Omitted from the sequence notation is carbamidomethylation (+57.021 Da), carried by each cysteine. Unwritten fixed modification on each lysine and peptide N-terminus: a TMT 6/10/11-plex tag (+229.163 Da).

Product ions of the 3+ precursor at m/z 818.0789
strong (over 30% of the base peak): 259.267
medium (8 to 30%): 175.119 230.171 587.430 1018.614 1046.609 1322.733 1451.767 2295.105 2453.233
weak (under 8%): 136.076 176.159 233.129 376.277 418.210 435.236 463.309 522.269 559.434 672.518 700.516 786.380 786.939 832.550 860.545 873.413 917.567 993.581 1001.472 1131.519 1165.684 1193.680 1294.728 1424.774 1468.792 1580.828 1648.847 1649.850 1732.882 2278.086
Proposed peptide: KLCGEFEEQSTYSPYR
ID confidence: low, 50%
Other candidates: KICGEFEEQSTYSPYR (low, 50%)
Neutral mass: 2451.215 Da
Peaks accounted for, assuming the first: {"Imm-Y": 136.08, "y1": 175.12, "tag ion": 230.17, "y3-NH3": 418.21, "y3": 435.24, "y4": 522.27, "a1": 559.43, "b1": 587.43, "a2": 672.52, "b2": 700.52, "y6": 786.38, "a3": 832.55, "b3": 860.55, "y7": 873.41, "b4": 917.57, "y8": 1001.47, "a5": 1018.61, "b5": 1046.61, "a6": 1165.68, "b6": 1193.68, "a7": 1294.73, "b7": 1322.73, "b8": 1451.77, "b10-H2O": 1648.85, "b10-H2O iso1": 1649.85}

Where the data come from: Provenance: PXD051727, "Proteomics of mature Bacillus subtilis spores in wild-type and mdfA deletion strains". Organism of origin: Bacillus subtilis PY79. Recorded for this sample: strain: PY79; material: mature spores; extract: high pH reversed-phase peptide fraction; fraction: 3. Digestion: trypsin. The mass spectrometer was Orbitrap Fusion.